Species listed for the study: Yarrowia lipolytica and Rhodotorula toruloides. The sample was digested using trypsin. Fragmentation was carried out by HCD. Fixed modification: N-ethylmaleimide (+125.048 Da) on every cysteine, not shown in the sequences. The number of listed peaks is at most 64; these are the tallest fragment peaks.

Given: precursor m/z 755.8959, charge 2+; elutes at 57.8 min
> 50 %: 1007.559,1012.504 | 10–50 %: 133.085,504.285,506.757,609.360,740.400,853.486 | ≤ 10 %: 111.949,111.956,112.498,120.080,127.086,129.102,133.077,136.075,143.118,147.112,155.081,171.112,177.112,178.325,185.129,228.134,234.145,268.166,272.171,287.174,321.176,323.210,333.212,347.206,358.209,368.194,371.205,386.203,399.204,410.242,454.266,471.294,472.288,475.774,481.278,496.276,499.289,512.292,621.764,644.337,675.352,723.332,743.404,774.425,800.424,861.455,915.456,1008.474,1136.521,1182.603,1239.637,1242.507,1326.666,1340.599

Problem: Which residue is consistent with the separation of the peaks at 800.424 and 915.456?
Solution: They sit 115.032 apart, and that matches aspartate (D) (residue mass 115.027).

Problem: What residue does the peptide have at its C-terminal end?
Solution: Arginine, written R.

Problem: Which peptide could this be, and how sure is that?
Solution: LASGGLPDGVGDSLPR
Chance of being right: 99%

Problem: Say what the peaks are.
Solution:
272.171  y2
472.288  y4
644.337  y6
743.404  y7
800.424  y8
915.456  y9
1012.504  y10
506.757  y10(2+)
1182.603  y12
1326.666  y14
185.129  b2
386.203  b5
499.289  b6
1239.637  b14
368.194  b5-H2O
481.278  b6-H2O
358.209  a5
471.294  a6
228.134  internal GGL
268.166  internal GLP

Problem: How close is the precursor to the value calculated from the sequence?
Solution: Theoretical m/z 755.8966; mass error -1.0 ppm.

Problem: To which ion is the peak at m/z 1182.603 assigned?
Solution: The ion at m/z 1182.603 is y12, corresponding to the last 12 residues (GLPDGVGDSLPR), charge 1+.